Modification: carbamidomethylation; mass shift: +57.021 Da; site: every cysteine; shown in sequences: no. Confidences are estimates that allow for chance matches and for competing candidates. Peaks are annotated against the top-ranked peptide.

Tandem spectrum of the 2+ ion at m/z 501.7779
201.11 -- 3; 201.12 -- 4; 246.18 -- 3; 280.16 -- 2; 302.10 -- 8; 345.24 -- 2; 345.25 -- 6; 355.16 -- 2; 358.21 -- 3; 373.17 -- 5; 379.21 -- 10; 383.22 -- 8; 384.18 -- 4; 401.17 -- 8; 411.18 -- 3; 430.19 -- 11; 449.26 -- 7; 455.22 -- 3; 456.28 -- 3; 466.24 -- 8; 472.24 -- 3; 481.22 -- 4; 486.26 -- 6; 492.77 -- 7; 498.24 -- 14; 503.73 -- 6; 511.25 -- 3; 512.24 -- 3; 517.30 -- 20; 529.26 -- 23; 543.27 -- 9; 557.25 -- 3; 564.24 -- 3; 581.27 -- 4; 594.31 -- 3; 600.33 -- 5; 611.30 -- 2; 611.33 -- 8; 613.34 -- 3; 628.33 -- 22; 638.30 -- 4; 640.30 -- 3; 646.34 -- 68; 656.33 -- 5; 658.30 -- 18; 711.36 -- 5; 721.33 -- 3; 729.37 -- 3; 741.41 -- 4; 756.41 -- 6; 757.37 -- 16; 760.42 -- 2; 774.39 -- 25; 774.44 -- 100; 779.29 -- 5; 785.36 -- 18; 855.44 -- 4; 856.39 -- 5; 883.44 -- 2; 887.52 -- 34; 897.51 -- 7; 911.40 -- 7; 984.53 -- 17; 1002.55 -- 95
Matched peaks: y2 (246.18), y3 (345.25), y5 (517.30), y6 (646.34), y7 (774.44), y8 (887.52), b4 (486.26), b5 (543.27), b6 (658.30), b7 (757.37), y6-H2O (628.33), y7-NH3²⁺ (379.21), b6-H2O (640.30), a2 (201.12), a7 (729.37), parent-H2O²⁺ (492.77), parent (1002.55), int. EGD (302.10), int. EGDV (401.17), int. KEGD (430.19)
Top candidate: DIKEGDVVK (confidence 99%)
Modifications: none; Calculated monoisotopic mass: 1001.5393 Da; Mass error: +1.9 ppm; Matched intensity: 64%; Cleavages seen: 7 of 8; Residues whose order the peaks leave open: V8-K9
Probable second peptide in the scan: EVYLDHAR [z=2] - y3 (383.22), y4 (498.24), y5 (611.33), y6 (774.39)

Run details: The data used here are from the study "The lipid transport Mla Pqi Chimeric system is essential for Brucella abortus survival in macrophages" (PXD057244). Derived from Brucella abortus. Cells lysed with DDM buffer and sonicated; avidin blocking; MpcA-StrepTag affinity purification on MagStrep XT beads; FASP tryptic digestion; LC-MS/MS on a timsTOF Pro. The sample: material: cell lysate; extract: Strep-tag affinity pull-down of MpcA (MagStrep XT beads). Peptides were produced with trypsin as the protease. Analysis was carried out on timsTOF Pro.